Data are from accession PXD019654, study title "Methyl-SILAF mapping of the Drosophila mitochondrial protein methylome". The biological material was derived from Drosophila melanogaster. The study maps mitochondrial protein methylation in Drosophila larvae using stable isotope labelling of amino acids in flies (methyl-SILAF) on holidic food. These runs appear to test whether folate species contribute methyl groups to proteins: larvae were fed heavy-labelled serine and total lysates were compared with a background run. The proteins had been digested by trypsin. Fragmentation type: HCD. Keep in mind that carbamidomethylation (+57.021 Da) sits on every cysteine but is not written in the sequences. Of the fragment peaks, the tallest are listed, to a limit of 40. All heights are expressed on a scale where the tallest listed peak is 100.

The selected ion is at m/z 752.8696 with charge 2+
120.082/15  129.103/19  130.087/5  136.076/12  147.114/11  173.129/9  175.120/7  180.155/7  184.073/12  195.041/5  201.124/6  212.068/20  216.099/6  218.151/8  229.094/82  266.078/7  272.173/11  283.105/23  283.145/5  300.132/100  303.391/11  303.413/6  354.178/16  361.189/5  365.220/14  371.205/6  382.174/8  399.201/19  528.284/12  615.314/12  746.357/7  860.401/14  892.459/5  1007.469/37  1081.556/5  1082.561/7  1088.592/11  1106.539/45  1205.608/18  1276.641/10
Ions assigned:
120.082  immonium F
129.103  y1-18
130.087  y1-17
136.076  immonium Y
147.114  y1
201.124  y2-17
212.068  b2-17
218.151  y2
229.094  b2
283.105  b3-17
300.132  b3
361.189  int(VFN)
365.220  y3
371.205  a4
382.174  b4-17
399.201  b4
528.284  y4
615.314  y5
746.357  y6
860.401  y7
1007.469  y8
1106.539  y9
1205.608  y10
1276.641  y11
Interpretation: NNAVVFNMSYFAK
Confidence in the match: 99%
Runners-up: none close
Intensity explained: 80%